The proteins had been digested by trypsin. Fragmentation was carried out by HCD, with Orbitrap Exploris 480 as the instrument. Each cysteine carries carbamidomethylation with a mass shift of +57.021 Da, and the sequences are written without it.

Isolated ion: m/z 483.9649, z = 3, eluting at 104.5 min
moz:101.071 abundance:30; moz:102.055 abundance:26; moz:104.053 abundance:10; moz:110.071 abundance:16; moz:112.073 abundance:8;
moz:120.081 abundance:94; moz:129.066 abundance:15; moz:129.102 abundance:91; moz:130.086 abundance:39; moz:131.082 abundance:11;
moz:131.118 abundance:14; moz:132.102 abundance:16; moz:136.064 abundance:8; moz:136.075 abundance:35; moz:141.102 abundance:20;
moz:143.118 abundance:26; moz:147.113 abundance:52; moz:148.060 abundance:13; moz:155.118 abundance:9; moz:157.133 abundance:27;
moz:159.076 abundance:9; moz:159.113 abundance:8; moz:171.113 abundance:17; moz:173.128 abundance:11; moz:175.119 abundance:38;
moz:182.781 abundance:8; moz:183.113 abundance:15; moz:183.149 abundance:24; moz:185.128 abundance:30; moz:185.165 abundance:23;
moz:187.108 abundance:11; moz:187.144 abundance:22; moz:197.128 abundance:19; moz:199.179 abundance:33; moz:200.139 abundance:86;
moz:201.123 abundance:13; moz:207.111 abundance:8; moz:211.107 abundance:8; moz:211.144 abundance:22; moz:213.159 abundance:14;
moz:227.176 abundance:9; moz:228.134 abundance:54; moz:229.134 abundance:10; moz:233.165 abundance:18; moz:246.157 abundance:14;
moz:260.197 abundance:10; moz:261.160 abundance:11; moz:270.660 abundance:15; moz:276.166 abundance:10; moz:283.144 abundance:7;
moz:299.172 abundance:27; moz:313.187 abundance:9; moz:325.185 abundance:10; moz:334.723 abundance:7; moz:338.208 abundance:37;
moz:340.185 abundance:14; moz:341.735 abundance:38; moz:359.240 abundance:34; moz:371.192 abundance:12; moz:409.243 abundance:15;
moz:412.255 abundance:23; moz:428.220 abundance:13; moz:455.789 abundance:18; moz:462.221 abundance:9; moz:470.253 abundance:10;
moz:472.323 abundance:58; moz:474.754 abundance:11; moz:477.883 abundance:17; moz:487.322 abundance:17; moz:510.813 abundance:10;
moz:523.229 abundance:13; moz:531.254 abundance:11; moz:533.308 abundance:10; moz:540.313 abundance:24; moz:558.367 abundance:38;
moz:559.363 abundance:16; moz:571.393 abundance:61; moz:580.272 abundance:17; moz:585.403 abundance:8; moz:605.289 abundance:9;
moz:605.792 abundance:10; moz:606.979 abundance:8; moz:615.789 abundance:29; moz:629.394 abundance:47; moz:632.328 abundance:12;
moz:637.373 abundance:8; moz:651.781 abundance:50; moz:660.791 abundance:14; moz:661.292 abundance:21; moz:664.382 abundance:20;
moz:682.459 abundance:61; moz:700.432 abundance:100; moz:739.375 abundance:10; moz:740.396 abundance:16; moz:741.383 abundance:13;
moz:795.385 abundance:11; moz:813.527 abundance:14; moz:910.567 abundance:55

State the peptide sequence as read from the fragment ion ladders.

At charge 3+, a precursor m/z of 483.9649 gives a neutral mass of 1448.873 Da.

The y series is read from the C-terminus and starts from water plus a proton (19.018):
y1 175.119: +156.101 = R
y2 246.157: +71.038 = A
y3 359.240: +113.083 = L/I
y4 472.323: +113.083 = L/I
y5 571.393: +99.070 = V
y6 700.432: +129.039 = E
y7 813.527: +113.095 = L/I
y8 910.567: +97.040 = P
Remaining mass between the last y ion and MH+: 539.31 = a stretch of undetermined residues

With a proton (1.007) as the starting point, the b ladder from the N-terminus reads:
b2 228.134: +227.127 = a gap consistent with A + R, or L/I + N, or Q + V
b3 299.172: +71.038 = A
b4 412.255: +113.083 = L/I
b5 540.313: +128.058 = Q

The steps fix (227.127 Da)ALQPLEVLLAR, where a mass stands for residues that they leave open. Any L could be I.

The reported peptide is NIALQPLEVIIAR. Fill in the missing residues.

227.127 = NI (calculated 227.127)
Calculated mass 1448.871 Da; observed 1448.873 Da.

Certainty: secure, 99%
Assigned peaks: 101.07 is Q immonium, 102.06 is E immonium, 175.12 is y1, 200.14 is a2, 211.11 is b2-NH3, 228.13 is b2, 246.16 is y2, 299.17 is b3, 313.19 is int. ALQ, 340.19 is int. PLE, 359.24 is y3, 412.26 is b4, 455.79 is y8^2+, 472.32 is y4, 510.81 is y9-H2O^2+, 540.31 is b5, 571.39 is y5, 700.43 is y6, 813.53 is y7, 910.57 is y8